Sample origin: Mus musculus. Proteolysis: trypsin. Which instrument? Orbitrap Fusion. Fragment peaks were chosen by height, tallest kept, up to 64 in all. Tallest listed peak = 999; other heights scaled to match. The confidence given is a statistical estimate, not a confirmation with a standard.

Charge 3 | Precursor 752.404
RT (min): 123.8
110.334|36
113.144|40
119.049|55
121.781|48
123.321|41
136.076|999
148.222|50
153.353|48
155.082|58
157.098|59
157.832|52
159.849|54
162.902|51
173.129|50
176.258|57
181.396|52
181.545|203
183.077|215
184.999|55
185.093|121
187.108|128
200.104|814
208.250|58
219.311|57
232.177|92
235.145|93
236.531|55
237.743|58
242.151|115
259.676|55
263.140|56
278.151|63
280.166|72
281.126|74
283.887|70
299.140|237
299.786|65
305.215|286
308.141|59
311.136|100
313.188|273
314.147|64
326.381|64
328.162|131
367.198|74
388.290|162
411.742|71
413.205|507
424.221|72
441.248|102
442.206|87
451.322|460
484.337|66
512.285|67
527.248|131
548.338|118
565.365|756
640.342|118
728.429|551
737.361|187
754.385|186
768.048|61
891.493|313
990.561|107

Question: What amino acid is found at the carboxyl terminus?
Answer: Lysine, symbol K.

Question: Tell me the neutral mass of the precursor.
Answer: Taking the proton mass 1.00728 off the m/z and then multiplying by 3 gives 2254.190 Da.

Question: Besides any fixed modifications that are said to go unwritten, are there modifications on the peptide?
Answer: Yes. Reportable: a TMTpro tag on K17.

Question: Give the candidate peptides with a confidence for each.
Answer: AQIQAQNPSIDVVYYNK[+304.2071] (99%)

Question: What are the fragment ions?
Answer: 451.322 y1 +K[+304.2071]; 565.365 y2 +N; 728.429 y3 +Y; 891.493 y4 +Y; 990.561 y5 +V; 200.104 b2 +AQ; 313.188 b3 +I; 441.248 b4 +Q; 512.285 b5 +A; 640.342 b6 +Q; 754.385 b7 +N; 548.338 y2-NH3; 183.077 b2-NH3; 424.221 b4-NH3; 737.361 b7-NH3; 157.098 int. PS-CO; 185.093 int. PS; 235.145 int. VY-CO; 242.151 int. QI; 263.140 int. VY; 314.147 int. AQN; 328.162 int. QAQ; 413.205 int. PSID; 442.206 int. QAQN; 136.076 Imm-Y; 305.215 whole tag

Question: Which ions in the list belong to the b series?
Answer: b2, b3, b4, b5, b6 and b7.

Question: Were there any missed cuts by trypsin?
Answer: Count: 0.

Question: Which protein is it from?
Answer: Sideroflexin-3 (Sfxn3, Q91V61), residues 303 to 319.

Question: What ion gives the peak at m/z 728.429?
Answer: m/z 728.429: y3, the last 3 residues (YNK), charge 1+.